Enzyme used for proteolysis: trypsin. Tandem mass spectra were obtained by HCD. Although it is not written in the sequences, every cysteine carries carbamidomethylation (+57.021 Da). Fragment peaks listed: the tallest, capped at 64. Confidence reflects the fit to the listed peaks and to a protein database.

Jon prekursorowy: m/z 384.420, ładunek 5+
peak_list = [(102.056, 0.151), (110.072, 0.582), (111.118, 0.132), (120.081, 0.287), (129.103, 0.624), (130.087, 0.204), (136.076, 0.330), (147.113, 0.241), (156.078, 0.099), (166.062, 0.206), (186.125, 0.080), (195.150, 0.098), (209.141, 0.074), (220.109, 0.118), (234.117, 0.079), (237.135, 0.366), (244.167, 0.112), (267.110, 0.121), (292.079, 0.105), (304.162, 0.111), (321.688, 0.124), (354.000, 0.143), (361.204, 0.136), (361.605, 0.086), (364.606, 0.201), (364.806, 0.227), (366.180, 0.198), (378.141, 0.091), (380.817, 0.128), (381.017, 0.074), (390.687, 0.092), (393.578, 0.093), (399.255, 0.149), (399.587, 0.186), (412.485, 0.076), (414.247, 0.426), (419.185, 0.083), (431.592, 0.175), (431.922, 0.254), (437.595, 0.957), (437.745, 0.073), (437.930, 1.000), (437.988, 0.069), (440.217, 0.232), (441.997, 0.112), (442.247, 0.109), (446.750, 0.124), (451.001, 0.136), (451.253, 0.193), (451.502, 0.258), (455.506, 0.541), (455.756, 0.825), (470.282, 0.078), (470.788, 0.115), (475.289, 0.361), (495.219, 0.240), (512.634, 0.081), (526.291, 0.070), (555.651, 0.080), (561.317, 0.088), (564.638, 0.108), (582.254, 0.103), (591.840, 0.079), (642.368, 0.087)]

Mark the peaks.
147.113 [y1 +K]; 244.167 [y2 +P]; 642.368 [y5 +NRQ]; 321.688 [y5^2]; 414.247 [y7^2 +GK]; 470.788 [y8^2 +I]; 399.255 [y10^3 +RV]; 437.595 [y11^3 +D]; 475.289 [y12^3 +I]; 561.317 [y14^3 +EE]; 364.606 [y15^5 +H]; 237.135 [b2 +VH]; 366.180 [b3 +E]; 495.219 [b4 +E]; 440.217 [b7^2 +IDR]; 129.103 [y1-H2O]; 130.087 [y1-NH3]; 209.141 [a2]; 380.817 [precursor-H2O^5]; 381.017 [precursor-NH3^5]; 102.056 [imm E]; 110.072 [imm H]; 364.806 [y15^5 iso1]; 399.587 [y10^3 iso1]; 437.930 [y11^3 iso1]

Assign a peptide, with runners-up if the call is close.
VHEEIDRVIGKNRQPK (almost certain, 99%)